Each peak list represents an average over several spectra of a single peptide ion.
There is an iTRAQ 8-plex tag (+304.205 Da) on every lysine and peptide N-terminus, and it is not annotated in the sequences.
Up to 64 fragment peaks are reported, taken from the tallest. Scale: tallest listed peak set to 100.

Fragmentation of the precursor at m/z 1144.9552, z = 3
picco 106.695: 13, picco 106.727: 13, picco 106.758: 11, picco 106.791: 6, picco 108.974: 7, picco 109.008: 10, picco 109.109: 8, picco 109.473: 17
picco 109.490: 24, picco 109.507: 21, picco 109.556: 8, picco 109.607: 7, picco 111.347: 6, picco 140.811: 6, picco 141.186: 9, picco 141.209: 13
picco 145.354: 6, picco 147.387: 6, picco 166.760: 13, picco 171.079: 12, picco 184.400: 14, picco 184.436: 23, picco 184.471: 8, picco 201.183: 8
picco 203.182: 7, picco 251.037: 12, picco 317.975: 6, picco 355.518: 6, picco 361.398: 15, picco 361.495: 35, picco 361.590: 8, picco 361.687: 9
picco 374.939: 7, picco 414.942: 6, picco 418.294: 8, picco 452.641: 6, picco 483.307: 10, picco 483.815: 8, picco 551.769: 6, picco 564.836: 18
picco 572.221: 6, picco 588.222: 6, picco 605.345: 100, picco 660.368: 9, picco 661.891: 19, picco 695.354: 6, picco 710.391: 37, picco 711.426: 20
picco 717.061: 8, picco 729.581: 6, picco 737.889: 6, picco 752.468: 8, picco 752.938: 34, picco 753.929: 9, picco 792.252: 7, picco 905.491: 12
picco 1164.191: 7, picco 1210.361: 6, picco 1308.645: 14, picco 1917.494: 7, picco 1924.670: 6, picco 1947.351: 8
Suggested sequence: IKDEDIVTLVDQFPGQ(deam)SIDFFGALR (0.85)
Modifications: deamidation on Q16
Chemical formula: C143[13C]14H246N36[15N]2O47
Monoisotopic mass: 3431.8438 Da
Share of listed intensity explained: 32%
Cleavages seen: 7 of 24
Source protein: Ribulose bisphosphate carboxylase/oxygenase activase, chloroplastic (RCA, P10896)
Location: 325-349
Species: Arabidopsis thaliana
Residues the ladder does not order: K2-D3, E4-D5, T8-F13, P14-D19, F20-R25
Peak annotations: b5(2+) (605.345), y6 (710.391), b8-H2O(2+) (752.938), b7(2+) (711.426), b6(2+) (661.891), y12 (1308.645), b3(2+) (483.307), b3(2+) 13C (483.815), b1 (418.294)

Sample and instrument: Organism: Arabidopsis thaliana. Precursors were fragmented using HCD.